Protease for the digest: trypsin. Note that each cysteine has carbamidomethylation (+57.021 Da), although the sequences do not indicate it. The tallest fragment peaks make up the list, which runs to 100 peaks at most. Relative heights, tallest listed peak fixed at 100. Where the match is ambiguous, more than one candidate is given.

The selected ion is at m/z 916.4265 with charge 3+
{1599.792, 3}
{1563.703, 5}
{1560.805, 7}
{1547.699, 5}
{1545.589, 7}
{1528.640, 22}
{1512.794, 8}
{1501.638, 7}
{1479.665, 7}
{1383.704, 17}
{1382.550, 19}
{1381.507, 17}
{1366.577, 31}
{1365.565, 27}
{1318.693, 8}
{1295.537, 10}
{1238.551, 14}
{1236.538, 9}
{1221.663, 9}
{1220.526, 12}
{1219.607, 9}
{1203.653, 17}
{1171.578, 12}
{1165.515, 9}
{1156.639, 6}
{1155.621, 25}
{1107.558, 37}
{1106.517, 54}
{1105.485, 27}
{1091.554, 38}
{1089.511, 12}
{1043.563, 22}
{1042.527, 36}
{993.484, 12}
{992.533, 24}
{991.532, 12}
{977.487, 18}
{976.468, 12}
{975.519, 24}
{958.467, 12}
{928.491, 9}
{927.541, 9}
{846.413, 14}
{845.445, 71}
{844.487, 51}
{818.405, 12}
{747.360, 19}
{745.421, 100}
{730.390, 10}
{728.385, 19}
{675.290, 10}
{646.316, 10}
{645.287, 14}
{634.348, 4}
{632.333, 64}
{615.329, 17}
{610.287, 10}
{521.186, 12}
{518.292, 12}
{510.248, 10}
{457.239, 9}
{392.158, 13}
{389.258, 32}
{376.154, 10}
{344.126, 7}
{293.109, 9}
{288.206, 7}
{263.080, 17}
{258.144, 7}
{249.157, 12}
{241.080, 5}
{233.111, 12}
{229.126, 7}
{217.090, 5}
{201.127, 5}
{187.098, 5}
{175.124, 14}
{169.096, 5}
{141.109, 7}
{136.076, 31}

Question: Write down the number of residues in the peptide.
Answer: 23 residues.

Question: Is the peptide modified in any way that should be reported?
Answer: Yes. Present: oxidation on M16.

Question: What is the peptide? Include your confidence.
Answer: APPTYDTVMEMEYLDM[+15.9949]VLNETLR
Est. probability: 98%

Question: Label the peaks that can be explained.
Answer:
m/z 136.076: imm Y
m/z 169.096: b2
m/z 175.124: y1
m/z 201.127: internal TV
m/z 288.206: y2
m/z 293.109: internal EY
m/z 376.154: internal LDM[+15.9949]
m/z 389.258: y3
m/z 518.292: y4
m/z 615.329: y5-NH3
m/z 632.333: y5
m/z 645.287: b6
m/z 675.290: internal PPTYDT
m/z 728.385: y6-NH3
m/z 745.421: y6
m/z 747.360: y12-H2O++
m/z 844.487: y7
m/z 958.467: b9-H2O
m/z 976.468: b9
m/z 991.532: y8
m/z 1089.511: y9-NH3
m/z 1105.485: b10
m/z 1106.517: y9
m/z 1155.621: y10-CH4SO
m/z 1156.639: y10-CH4SO 13C
m/z 1219.607: y10
m/z 1236.538: b11
m/z 1318.693: y11-CH4SO
m/z 1365.565: b12
m/z 1366.577: b12 13C
m/z 1528.640: b13